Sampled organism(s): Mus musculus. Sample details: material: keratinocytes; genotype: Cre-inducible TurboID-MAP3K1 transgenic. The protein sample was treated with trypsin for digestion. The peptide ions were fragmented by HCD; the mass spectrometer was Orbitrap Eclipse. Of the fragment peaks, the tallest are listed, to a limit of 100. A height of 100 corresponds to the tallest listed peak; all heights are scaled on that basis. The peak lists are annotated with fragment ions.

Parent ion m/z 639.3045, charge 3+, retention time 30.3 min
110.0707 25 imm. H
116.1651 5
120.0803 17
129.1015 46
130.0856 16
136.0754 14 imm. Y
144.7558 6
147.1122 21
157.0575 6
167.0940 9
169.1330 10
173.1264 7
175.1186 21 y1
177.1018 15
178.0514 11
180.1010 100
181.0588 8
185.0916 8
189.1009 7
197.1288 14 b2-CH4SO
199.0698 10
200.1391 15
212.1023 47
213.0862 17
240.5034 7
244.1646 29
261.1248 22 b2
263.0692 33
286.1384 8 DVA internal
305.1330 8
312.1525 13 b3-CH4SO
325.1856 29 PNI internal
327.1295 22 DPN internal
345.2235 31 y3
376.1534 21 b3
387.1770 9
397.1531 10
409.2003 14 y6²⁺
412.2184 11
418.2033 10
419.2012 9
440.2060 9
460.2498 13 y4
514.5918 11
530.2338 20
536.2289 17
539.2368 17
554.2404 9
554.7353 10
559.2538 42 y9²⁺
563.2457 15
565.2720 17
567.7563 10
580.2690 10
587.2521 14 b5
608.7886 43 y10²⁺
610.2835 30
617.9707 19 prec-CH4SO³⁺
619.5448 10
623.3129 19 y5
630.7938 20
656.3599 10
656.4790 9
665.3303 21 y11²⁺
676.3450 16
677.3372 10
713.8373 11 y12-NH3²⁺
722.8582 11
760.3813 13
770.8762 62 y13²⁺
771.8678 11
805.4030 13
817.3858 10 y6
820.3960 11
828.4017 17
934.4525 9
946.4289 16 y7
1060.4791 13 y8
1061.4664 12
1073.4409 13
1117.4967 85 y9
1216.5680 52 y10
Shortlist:
* IM[+15.9949]DPNIVGNEH[+57.0215]YDVAR 80%
* IM[+15.9949]DPNIVGNE[+57.0215]HYDVAR 10%
The site of the modification is ambiguous.
Protein match: ATP synthase F(1) complex catalytic subunit beta, mitochondrial (Atp5f1b, P56480)
Measured neutral mass: 1914.892 Da